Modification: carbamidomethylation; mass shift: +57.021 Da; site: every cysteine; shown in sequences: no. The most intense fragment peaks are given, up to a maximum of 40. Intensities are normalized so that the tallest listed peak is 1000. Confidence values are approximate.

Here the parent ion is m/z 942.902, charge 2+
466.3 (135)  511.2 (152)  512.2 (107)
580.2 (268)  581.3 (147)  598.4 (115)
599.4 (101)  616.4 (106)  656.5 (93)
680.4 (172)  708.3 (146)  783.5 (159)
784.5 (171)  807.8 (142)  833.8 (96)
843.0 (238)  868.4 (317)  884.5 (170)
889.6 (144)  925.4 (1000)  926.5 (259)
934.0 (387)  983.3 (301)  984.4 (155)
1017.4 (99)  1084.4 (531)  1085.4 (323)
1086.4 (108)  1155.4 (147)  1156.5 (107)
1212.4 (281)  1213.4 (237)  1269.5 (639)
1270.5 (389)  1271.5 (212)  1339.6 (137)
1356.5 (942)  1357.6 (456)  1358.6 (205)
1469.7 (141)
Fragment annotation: 466.3 [y3], 511.2 [b5-H2O], 580.2 [y4], 598.4 [b6-H2O], 616.4 [b6], 708.3 [y5], 783.5 [b9-H2O], 784.5 [b9-NH3], 833.8 [y15-H2O(2+)], 843.0 [y15(2+)], 868.4 [y6], 884.5 [b10-H2O or y16-H2O(2+)], 934.0 [precursor-H2O(2+)], 983.3 [y7], 984.4 [y7 isotope], 1017.4 [b11], 1084.4 [y8], 1085.4 [y8 isotope], 1155.4 [y9], 1156.5 [y9 isotope], 1212.4 [y10], 1213.4 [y10 isotope], 1269.5 [y11], 1270.5 [y11 isotope], 1339.6 [y12-NH3], 1356.5 [y12], 1357.6 [y12 isotope], 1469.7 [y13]
Candidates, best first:
#1 VTNTLSGGATDCQNCMR 0.99
Modified residues: only the fixed ones; Molecular formula: C71H121N25O29S3; Monoisotopic mass: 1883.7924 Da; Share of listed intensity explained: 73%; Cleavages seen: 12 of 16; Taxon: Magallana gigas; Neutral mass: 1883.789 Da

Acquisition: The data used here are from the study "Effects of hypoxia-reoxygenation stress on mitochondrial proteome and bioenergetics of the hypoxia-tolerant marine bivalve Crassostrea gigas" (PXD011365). Sampled organism(s): Magallana gigas. Sample conditions: material: gill mitochondria; extract: phosphoprotein-enriched mitochondrial proteins. The digestion used trypsin. Fragment masses are of low resolution, good to about 0.5 m/z.